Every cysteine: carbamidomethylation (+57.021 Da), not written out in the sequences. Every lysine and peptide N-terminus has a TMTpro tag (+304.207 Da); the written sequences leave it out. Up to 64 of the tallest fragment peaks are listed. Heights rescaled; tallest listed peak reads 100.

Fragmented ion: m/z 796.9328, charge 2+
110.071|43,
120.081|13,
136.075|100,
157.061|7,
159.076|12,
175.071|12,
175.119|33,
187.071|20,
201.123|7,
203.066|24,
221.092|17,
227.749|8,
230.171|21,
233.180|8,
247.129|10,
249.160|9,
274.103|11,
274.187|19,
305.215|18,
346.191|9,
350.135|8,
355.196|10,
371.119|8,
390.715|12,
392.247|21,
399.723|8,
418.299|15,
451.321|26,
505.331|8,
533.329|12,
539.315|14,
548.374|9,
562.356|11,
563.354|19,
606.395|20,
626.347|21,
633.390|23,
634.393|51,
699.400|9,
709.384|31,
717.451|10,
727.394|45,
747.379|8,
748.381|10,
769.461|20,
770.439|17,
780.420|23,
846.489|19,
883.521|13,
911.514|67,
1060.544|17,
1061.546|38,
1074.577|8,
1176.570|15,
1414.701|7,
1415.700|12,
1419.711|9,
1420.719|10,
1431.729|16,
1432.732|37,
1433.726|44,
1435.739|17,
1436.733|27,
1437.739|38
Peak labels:
175.119  y1
274.187  y2
747.379  y6
1060.544  y9
418.299  b1
533.329  b2
717.451  b4
846.489  b5
505.331  a2
305.215  tag ion
Best match: LDALEIACEVR, strong, 90%
Modifications: only the fixed ones
Chemical formula: C62[13C]7H118N16[15N]2O22S
Calculated mass: 1591.8564 Da
Bonds covered: 6 of 10
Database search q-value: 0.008
Source protein: Coiled-coil and C2 domain-containing protein 1A (CC2D1A, Q6P1N0)
Observed mass: 1591.851 Da
Order taken from the database: A3-L4, I6-E9

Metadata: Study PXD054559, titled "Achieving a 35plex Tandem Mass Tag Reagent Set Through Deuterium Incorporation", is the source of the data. The sample analysed here came from Homo sapiens. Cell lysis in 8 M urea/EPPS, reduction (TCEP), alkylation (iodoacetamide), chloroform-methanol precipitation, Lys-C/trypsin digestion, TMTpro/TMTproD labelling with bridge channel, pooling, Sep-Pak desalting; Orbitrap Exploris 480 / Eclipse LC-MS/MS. Peptides were generated by digestion with trypsin. Method used for fragmentation: HCD.